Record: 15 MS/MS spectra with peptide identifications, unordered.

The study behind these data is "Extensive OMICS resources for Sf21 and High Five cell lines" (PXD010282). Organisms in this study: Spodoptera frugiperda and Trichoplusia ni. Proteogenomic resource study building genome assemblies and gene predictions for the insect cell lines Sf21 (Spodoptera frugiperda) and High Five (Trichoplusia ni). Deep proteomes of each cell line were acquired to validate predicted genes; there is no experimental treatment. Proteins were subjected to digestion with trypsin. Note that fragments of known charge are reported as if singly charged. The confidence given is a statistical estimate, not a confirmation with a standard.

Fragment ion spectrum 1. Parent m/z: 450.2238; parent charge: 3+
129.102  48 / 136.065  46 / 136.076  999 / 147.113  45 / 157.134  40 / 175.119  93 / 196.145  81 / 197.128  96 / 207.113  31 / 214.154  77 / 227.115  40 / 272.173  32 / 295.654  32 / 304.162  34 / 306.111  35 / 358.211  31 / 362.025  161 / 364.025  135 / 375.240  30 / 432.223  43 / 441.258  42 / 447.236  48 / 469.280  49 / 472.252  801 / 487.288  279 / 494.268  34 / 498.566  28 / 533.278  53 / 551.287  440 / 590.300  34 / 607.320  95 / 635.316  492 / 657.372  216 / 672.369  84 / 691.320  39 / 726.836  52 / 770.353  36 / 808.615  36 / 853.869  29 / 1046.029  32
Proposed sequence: SRIDYYGTM(ox)VK [confident, 99%]
Calculated monoisotopic mass: 1347.6493 Da; Mass error: +0.2 ppm; Matched intensity: 67%
Peak annotations:
| m/z | ion |
|---|---|
| 129.102 | y1-H2O |
| 136.076 | imm Y |
| 147.113 | y1 |
| 227.115 | b2-NH3 |
| 306.111 | GTM(ox) internal |
| 472.252 | b4 |
| 487.288 | y5-CH4SO |
| 494.268 | y4 |
| 533.278 | y5-H2O |
| 551.287 | y5 |
| 607.320 | a5 |
| 635.316 | b5 |

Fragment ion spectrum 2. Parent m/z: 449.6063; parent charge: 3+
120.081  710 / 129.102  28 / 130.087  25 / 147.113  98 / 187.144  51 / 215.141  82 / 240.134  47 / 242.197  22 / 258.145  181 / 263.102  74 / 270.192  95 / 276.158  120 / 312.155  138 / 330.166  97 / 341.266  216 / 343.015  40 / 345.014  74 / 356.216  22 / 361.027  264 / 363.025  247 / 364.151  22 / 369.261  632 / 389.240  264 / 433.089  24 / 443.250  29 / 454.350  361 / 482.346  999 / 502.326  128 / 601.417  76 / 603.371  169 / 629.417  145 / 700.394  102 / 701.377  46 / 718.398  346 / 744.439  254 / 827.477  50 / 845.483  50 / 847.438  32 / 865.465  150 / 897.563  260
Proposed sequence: RIVLFDTLLEK [confident, 99%]
Calculated monoisotopic mass: 1345.7969 Da; Mass error: +0.1 ppm; Matched intensity: 85%
Peak annotations:
| m/z | ion |
|---|---|
| 120.081 | imm F |
| 129.102 | y1-H2O |
| 130.087 | y1-NH3 |
| 147.113 | y1 |
| 187.144 | TL-CO internal |
| 215.141 | TL internal |
| 242.197 | a2 |
| 258.145 | y2-H2O |
| 263.102 | FD internal |
| 270.192 | b2 |
| 276.158 | y2 |
| 312.155 | DTL-H2O internal |
| 330.166 | DTL internal |
| 341.266 | a3 |
| 356.216 | LLE internal |
| 364.151 | FDT internal |
| 369.261 | b3 |
| 389.240 | y3 |
| 443.250 | DTLL internal |
| 454.350 | a4 |
| 482.346 | b4 |
| 502.326 | y4 |
| 601.417 | a5 |
| 603.371 | y5 |
| 629.417 | b5 |
| 700.394 | y6-H2O |
| 701.377 | y6-NH3 |
| 718.398 | y6 |
| 744.439 | b6 |
| 827.477 | b7-H2O |
| 845.483 | b7 |
| 865.465 | y7 |

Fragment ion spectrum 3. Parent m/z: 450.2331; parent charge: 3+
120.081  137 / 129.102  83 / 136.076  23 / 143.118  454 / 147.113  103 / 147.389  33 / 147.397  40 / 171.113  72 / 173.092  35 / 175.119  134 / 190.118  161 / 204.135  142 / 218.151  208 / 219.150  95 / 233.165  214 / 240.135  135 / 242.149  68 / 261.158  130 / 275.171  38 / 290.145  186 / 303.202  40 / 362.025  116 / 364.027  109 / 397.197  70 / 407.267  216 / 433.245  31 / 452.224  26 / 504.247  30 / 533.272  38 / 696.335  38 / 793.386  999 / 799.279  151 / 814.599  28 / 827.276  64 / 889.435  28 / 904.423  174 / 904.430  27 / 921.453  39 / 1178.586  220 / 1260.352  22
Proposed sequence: AVGSLQPYKDDR [confident, 99%]
Calculated monoisotopic mass: 1347.6783 Da; Mass error: -0.6 ppm; Matched intensity: 52%
Peak annotations:
| m/z | ion |
|---|---|
| 136.076 | imm Y |
| 143.118 | a2 |
| 171.113 | b2 |
| 175.119 | y1 |
| 242.149 | LQ internal |
| 290.145 | y2 |
| 397.197 | y6++ |
| 452.224 | y7-H2O++ |
| 504.247 | PYKD internal |
| 533.272 | y4 |
| 696.335 | y5 |
| 793.386 | y6 |
| 904.423 | y7-NH3 |
| 921.453 | y7 |
| 1178.586 | y10 |

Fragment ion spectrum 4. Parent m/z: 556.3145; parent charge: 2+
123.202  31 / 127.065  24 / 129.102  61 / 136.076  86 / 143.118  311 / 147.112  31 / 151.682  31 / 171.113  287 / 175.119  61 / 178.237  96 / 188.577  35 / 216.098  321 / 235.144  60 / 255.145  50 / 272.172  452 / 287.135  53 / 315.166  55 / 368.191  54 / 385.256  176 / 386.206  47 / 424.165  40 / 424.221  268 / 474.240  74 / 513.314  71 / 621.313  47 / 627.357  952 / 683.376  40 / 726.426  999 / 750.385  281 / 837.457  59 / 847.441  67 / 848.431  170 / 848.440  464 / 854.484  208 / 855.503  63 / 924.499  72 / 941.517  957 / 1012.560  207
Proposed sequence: VASQVNQLPR [confident, 99%]
Calculated monoisotopic mass: 1110.6146 Da; Mass error: -0.1 ppm; Matched intensity: 72%
Peak annotations:
| m/z | ion |
|---|---|
| 143.118 | a2 |
| 171.113 | b2 |
| 175.119 | y1 |
| 216.098 | SQ internal |
| 255.145 | y2-NH3 |
| 272.172 | y2 |
| 287.135 | ASQ internal |
| 315.166 | SQV internal |
| 368.191 | b4-H2O |
| 385.256 | y3 |
| 386.206 | b4 |
| 513.314 | y4 |
| 627.357 | y5 |
| 726.426 | y6 |
| 837.457 | y7-NH3 |
| 854.484 | y7 |
| 941.517 | y8 |
| 1012.560 | y9 |

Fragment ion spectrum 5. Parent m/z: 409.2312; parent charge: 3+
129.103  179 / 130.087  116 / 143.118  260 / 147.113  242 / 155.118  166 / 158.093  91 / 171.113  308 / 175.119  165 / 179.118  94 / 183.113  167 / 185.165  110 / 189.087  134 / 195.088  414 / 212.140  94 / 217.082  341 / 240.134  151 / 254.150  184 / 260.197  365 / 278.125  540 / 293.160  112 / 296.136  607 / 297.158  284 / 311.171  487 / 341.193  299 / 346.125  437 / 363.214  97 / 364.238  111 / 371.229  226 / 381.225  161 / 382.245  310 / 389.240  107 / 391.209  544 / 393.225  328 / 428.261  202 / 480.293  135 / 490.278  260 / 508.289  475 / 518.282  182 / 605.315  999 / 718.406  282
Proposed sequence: GHTIVLSEELK [confident, 99%]
Calculated monoisotopic mass: 1224.6714 Da; Mass error: +0.3 ppm; Matched intensity: 61%
Peak annotations:
| m/z | ion |
|---|---|
| 129.103 | y1-H2O |
| 130.087 | y1-NH3 |
| 147.113 | y1 |
| 189.087 | SE-CO internal |
| 195.088 | b2 |
| 217.082 | SE internal |
| 260.197 | y2 |
| 278.125 | b3-H2O |
| 296.136 | b3 |
| 346.125 | SEE internal |
| 371.229 | y3-H2O |
| 389.240 | y3 |
| 391.209 | b4-H2O |
| 480.293 | a5 |
| 490.278 | b5-H2O |
| 508.289 | b5 |
| 518.282 | y4 |
| 605.315 | y5 |
| 718.406 | y6 |

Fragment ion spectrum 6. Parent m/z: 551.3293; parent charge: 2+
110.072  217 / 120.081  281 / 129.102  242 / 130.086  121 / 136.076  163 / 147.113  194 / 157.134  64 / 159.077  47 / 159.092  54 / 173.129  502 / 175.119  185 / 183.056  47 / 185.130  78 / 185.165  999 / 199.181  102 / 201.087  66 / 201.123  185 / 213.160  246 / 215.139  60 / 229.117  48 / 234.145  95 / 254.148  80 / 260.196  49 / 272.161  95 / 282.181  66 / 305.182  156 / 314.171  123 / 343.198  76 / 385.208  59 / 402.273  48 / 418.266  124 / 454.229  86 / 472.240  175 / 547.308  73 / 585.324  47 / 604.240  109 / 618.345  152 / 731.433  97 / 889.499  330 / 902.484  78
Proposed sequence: VISALAEIASK [confident, 99%]
Calculated monoisotopic mass: 1100.6441 Da; Mass error: -0.1 ppm; Matched intensity: 71%
Peak annotations:
| m/z | ion |
|---|---|
| 129.102 | y1-H2O |
| 130.086 | y1-NH3 |
| 147.113 | y1 |
| 157.134 | AL-CO internal |
| 159.077 | SA internal |
| 173.129 | IS-CO internal |
| 185.130 | AL internal |
| 185.165 | a2 |
| 201.087 | AE internal |
| 201.123 | IS internal |
| 213.160 | b2 |
| 234.145 | y2 |
| 254.148 | ISA-H2O internal |
| 272.161 | ISA internal |
| 282.181 | b3-H2O |
| 305.182 | y3 |
| 314.171 | LAE internal |
| 343.198 | SALA internal |
| 385.208 | ALAE internal |
| 418.266 | y4 |
| 547.308 | y5 |
| 618.345 | y6 |
| 731.433 | y7 |
| 889.499 | y9 |

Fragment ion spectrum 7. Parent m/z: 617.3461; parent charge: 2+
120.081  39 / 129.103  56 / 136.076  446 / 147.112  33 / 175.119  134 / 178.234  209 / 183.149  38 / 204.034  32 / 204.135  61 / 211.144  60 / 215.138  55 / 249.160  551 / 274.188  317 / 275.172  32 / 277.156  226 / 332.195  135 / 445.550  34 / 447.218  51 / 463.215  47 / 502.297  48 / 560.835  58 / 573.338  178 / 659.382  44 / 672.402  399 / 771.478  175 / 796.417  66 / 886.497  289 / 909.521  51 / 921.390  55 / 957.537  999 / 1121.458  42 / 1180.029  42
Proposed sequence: YLADVVALDVR [confident, 99%]
Calculated monoisotopic mass: 1232.6765 Da; Mass error: +0.9 ppm; Matched intensity: 76%
Peak annotations:
| m/z | ion |
|---|---|
| 136.076 | imm Y |
| 175.119 | y1 |
| 249.160 | a2 |
| 274.188 | y2 |
| 277.156 | b2 |
| 463.215 | b4 |
| 502.297 | y4 |
| 573.338 | y5 |
| 672.402 | y6 |
| 771.478 | y7 |
| 886.497 | y8 |
| 957.537 | y9 |

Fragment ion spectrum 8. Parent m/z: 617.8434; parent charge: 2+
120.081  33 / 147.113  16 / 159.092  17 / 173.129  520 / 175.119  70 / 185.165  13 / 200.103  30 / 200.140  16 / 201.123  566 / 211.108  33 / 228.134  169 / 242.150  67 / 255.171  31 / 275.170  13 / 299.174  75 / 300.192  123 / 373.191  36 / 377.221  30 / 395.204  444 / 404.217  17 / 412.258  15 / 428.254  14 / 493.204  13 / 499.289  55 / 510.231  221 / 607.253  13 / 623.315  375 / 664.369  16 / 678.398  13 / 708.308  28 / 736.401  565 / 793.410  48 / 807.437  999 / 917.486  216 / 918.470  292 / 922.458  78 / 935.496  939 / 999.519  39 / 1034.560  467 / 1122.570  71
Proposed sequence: SLVQALLDGYR [confident, 99%]
Calculated monoisotopic mass: 1233.6717 Da; Mass error: +0.4 ppm; Matched intensity: 91%
Peak annotations:
| m/z | ion |
|---|---|
| 173.129 | a2 |
| 175.119 | y1 |
| 200.103 | QA internal |
| 200.140 | VQ-CO internal |
| 201.123 | b2 |
| 228.134 | VQ internal |
| 299.174 | VQA internal |
| 300.192 | b3 |
| 395.204 | y3 |
| 412.258 | LVQA internal |
| 428.254 | b4 |
| 493.204 | y4-NH3 |
| 499.289 | b5 |
| 510.231 | y4 |
| 623.315 | y5 |
| 736.401 | y6 |
| 807.437 | y7 |
| 917.486 | y8-H2O |
| 918.470 | y8-NH3 |
| 935.496 | y8 |
| 1034.560 | y9 |

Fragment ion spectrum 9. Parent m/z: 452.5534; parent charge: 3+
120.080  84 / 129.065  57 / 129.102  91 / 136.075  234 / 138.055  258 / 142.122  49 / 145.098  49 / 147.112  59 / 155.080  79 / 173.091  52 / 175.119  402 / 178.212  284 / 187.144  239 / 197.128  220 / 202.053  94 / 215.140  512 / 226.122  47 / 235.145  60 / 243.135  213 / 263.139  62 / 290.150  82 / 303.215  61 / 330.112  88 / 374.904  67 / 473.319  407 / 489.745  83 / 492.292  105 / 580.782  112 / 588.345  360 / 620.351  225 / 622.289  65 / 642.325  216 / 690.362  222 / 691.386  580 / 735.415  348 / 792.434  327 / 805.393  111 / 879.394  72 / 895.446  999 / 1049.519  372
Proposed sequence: LEAM(ox)C(cam)FDGIKR [confident, 99%]
Calculated monoisotopic mass: 1354.6373 Da; Mass error: +0.8 ppm; Matched intensity: 47%
Peak annotations:
| m/z | ion |
|---|---|
| 120.080 | imm F |
| 175.119 | y1 |
| 215.140 | a2 |
| 243.135 | b2 |
| 303.215 | y2 |
| 473.319 | y4 |
| 588.345 | y5 |
| 735.415 | y6 |
| 895.446 | y7 |
| 1049.519 | y9-CH4SO |

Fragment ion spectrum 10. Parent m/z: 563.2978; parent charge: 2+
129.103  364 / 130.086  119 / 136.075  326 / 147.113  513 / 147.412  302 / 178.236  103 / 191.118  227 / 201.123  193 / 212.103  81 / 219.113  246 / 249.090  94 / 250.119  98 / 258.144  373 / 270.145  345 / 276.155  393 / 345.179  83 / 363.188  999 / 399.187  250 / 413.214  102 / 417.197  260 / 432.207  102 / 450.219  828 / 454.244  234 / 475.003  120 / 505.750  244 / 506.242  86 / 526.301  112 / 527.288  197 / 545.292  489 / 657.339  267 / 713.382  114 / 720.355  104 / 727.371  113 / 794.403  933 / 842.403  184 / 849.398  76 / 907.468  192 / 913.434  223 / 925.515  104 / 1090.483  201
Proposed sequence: AFLHMLHEK [confident, 99%]
Calculated monoisotopic mass: 1124.5801 Da; Mass error: +0.9 ppm; Matched intensity: 38%
Peak annotations:
| m/z | ion |
|---|---|
| 129.103 | y1-H2O |
| 130.086 | y1-NH3 |
| 147.113 | y1 |
| 191.118 | a2 |
| 219.113 | b2 |
| 258.144 | y2-H2O |
| 276.155 | y2 |
| 413.214 | y3 |
| 454.244 | y7++ |
| 526.301 | y4 |
| 657.339 | y5 |
| 713.382 | b6 |
| 794.403 | y6 |

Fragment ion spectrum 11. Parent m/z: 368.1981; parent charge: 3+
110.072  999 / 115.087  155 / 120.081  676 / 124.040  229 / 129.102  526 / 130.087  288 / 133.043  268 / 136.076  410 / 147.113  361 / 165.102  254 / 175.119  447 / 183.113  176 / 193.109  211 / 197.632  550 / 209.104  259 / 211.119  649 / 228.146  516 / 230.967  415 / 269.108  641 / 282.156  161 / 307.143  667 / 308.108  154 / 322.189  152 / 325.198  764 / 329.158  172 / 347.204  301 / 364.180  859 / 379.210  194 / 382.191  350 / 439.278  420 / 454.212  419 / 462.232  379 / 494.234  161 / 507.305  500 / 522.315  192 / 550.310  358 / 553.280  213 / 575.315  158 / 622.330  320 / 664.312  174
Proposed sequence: ARPPQVFC(cam)K [confident, 99%]
Calculated monoisotopic mass: 1101.5753 Da; Mass error: -2.6 ppm; Matched intensity: 40%
Peak annotations:
| m/z | ion |
|---|---|
| 120.081 | imm F |
| 129.102 | y1-H2O |
| 130.087 | y1-NH3 |
| 133.043 | imm C(cam) |
| 147.113 | y1 |
| 211.119 | b2-NH3 |
| 228.146 | b2 |
| 307.143 | y2 |
| 325.198 | b3 |
| 454.212 | y3 |
| 522.315 | a5 |
| 550.310 | b5 |
| 553.280 | y4 |
| 664.312 | y5-NH3 |

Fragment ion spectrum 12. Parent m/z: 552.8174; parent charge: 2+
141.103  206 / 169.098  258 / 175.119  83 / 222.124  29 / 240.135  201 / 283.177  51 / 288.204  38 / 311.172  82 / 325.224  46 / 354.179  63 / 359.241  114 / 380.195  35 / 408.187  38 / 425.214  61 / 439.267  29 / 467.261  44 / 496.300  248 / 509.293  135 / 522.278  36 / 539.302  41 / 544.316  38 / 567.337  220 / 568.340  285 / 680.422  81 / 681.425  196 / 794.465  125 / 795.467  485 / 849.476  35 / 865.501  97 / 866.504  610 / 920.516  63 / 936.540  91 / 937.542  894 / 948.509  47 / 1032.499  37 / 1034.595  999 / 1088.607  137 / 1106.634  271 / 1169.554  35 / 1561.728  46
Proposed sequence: APAANLAHALR [confident, 99%]
Calculated monoisotopic mass: 1103.6200 Da; Mass error: +0.2 ppm; Matched intensity: 32%
Peak annotations:
| m/z | ion |
|---|---|
| 141.103 | a2 |
| 169.098 | b2 |
| 175.119 | y1 |
| 222.124 | b3-H2O |
| 240.135 | b3 |
| 283.177 | a4 |
| 288.204 | y2 |
| 311.172 | b4 |
| 354.179 | PAAN internal |
| 359.241 | y3 |
| 408.187 | b5-NH3 |
| 425.214 | b5 |
| 467.261 | PAANL internal |
| 496.300 | y4 |
| 567.337 | y5 |
| 680.422 | y6 |
| 794.465 | y7 |
| 865.501 | y8 |
| 936.540 | y9 |

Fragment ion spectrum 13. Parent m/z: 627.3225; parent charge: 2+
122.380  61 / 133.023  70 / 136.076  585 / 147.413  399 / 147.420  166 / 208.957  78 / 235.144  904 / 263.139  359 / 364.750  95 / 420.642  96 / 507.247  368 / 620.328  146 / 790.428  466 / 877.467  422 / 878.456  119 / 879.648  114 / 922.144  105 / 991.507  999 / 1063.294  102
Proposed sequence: VYNSGLISTDGK [fairly confident, 90%]
Calculated monoisotopic mass: 1252.6299 Da; Mass error: +0.4 ppm; Matched intensity: 75%
Peak annotations:
| m/z | ion |
|---|---|
| 136.076 | imm Y |
| 235.144 | a2 |
| 263.139 | b2 |
| 507.247 | y5 |
| 620.328 | y6 |
| 790.428 | y8 |
| 877.467 | y9 |
| 991.507 | y10 |

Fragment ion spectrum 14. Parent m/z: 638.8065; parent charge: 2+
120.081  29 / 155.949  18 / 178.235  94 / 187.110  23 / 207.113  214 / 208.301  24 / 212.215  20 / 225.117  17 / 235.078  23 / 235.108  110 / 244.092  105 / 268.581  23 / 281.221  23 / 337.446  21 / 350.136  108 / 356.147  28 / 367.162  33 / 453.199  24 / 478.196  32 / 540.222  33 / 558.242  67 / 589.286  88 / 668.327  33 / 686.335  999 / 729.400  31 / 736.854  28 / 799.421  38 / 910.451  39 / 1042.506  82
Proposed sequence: SFDQLPPEESK [confident, 99%]
Calculated monoisotopic mass: 1275.5983 Da; Mass error: +0.1 ppm; Matched intensity: 80%
Peak annotations:
| m/z | ion |
|---|---|
| 120.081 | imm F |
| 207.113 | a2 |
| 235.108 | b2 |
| 244.092 | DQ internal |
| 350.136 | b3 |
| 356.147 | PEE internal |
| 453.199 | PPEE internal |
| 478.196 | b4 |
| 589.286 | y5 |
| 668.327 | y6-H2O |
| 686.335 | y6 |
| 799.421 | y7 |
| 910.451 | y8-NH3 |
| 1042.506 | y9 |

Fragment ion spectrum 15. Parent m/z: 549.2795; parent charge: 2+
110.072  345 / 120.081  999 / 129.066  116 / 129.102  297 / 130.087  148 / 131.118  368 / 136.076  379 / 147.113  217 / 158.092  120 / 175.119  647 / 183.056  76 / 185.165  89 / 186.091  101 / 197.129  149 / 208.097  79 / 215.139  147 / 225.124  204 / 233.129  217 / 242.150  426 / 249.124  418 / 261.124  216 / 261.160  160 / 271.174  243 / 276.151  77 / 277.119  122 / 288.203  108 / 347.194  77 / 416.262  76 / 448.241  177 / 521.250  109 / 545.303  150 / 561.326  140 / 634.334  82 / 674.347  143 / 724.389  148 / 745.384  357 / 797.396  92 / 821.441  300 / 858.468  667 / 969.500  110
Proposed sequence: FEPYITAEK [confident, 99%]
Calculated monoisotopic mass: 1096.5441 Da; Mass error: +0.3 ppm; Matched intensity: 38%
Peak annotations:
| m/z | ion |
|---|---|
| 120.081 | imm F |
| 129.102 | y1-H2O |
| 130.087 | y1-NH3 |
| 136.076 | imm Y |
| 147.113 | y1 |
| 249.124 | a2 |
| 277.119 | b2 |
| 347.194 | y3 |
| 448.241 | y4 |
| 561.326 | y5 |
| 724.389 | y6 |
| 821.441 | y7 |